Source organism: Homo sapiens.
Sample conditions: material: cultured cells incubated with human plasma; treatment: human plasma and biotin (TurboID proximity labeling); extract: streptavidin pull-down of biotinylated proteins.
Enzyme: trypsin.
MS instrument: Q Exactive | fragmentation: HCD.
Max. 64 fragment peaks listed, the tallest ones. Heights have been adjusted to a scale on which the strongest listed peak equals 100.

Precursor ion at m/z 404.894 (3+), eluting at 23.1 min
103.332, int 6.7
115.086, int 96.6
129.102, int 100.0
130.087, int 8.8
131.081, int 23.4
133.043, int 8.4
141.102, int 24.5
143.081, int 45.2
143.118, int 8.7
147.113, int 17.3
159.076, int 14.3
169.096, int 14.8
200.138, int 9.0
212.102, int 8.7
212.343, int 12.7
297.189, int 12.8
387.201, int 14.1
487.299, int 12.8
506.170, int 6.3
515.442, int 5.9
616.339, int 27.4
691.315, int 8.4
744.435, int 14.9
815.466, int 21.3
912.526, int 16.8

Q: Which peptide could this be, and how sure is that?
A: AASAPAKESPRK
How sure: 99%

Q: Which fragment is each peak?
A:
y(1) +K	147.113
y(4) +SPR	487.299
y(5) +E	616.339
y(6) +K	744.435
y(7) +A	815.466
y(8) +P	912.526
b(2) +AA	143.081
y(1)-H2O	129.102
y(1)-NH3	130.087
b(3)-H2O	212.102
a(2)	115.086
internal AS-CO	131.081
internal AP-CO	141.102
internal AS	159.076
internal AP	169.096
internal AK	200.138
internal PAK	297.189

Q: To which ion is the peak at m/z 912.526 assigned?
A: What appears at m/z 912.526 is y(8), namely the last 8 residues (PAKESPRK), charge 1+.

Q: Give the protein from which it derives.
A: Treacle protein (TCOF1, Q13428), residues 373 to 384.

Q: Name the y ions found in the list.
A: y1, y4, y5, y6, y7 and y8.

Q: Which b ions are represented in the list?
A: b2.